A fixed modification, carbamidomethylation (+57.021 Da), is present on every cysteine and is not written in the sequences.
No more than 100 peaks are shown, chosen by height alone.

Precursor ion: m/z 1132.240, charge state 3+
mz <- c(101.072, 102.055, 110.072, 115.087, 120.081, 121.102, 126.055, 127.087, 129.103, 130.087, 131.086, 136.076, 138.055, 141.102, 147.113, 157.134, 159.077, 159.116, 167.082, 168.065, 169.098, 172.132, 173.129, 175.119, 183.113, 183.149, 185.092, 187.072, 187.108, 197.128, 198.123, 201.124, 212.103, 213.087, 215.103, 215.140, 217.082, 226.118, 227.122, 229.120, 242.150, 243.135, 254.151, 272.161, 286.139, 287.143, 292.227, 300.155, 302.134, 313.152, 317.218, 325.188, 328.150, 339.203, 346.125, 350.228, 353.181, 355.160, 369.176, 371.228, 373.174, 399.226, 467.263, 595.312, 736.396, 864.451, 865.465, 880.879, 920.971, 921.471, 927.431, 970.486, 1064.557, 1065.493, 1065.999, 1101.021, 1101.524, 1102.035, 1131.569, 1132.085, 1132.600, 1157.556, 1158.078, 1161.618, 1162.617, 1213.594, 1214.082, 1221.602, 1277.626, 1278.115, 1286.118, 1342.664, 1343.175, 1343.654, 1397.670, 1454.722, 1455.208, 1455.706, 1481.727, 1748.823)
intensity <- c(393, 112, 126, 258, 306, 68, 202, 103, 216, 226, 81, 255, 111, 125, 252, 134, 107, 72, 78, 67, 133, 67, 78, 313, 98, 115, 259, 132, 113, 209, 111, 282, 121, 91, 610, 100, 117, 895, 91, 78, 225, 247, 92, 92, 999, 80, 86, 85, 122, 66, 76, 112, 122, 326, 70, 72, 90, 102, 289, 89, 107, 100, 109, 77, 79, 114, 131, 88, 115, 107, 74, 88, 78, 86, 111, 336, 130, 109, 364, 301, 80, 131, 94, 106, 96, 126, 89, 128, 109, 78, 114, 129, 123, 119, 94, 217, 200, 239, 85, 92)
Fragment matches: 147.113 = y1 +K; 317.218 = y3 +GL; 159.116 = y3++; 736.396 = y7; 864.451 = y9 +GA; 1064.557 = y11 +SL; 1161.618 = y12 +P; 920.971 = y17++; 1065.493 = y19++ +CE; 1101.021 = y20++ +A; 1157.556 = y21++ +L; 1221.602 = y22++ +Q; 1454.722 = y26++; 215.103 = b2 +VD; 286.139 = b3 +A; 399.226 = b4 +L; 129.103 = y1-H2O; 130.087 = y1-NH3; 1397.670 = y25-NH3++; 187.108 = a2; 371.228 = a4; 242.150 = int. LGA; 254.151 = int. ALS-H2O; 272.161 = int. ALS; 300.155 = int. DAL; 313.152 = int. SPQ; 339.203 = int. PQL; 467.263 = int. PQLQ; 101.072 = Q immonium; 102.055 = E immonium; 120.081 = F immonium; 136.076 = Y immonium; 287.143 = b3 isotope; 921.471 = y17++ isotope; 1065.999 = y19++ isotope; 1101.524 = y20++ isotope; 1102.035 = y20++ 2nd isotope; 1162.617 = y12 isotope
Top hit: VDALSPQLQQLACECYSRLPSLGAGFSQGLK picked at isotope +1 (probable, 85%)
Calculated mass: 3392.6857 Da
Explained intensity: 44%
Cleavages seen: 15 of 30
Protein match: Proline-, glutamic acid- and leucine-rich protein 1 (PELP1, Q8IZL8)
Protein's organism: Homo sapiens
Stretches of unproven order: V1-D2, P6-Q9, C13-E14, C15-L19, S21-L22, G23-A24, G25-Q28, G29-L30

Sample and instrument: Species sampled: Homo sapiens. Recorded for this sample: material: peripheral blood mononuclear cells; treatment: inflammatory stimulation; extract: nuclear proteins; method: Q Exactive LC-MS/MS. Proteins were digested with trypsin. Spectra were acquired by HCD fragmentation.